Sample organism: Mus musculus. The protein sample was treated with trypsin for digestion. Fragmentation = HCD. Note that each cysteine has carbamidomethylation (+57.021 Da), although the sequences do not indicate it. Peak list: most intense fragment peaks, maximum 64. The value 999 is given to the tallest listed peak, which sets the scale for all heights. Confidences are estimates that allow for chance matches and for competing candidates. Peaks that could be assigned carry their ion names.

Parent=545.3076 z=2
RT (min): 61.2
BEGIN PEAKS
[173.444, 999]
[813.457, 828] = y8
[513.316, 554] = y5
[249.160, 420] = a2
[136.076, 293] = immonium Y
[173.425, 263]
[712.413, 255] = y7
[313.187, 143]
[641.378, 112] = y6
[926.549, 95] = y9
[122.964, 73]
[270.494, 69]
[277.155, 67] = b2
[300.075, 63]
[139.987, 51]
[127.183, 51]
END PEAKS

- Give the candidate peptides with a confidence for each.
  YITAQPLAGR, probability 99%

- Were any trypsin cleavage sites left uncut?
  It has none.

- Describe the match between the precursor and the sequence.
  Since the calculated m/z is 545.3062, the error works out to +2.6 ppm.

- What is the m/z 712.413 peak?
  The annotation at m/z 712.413 is y7, which stands for the last 7 residues (AQPLAGR), charge 1+.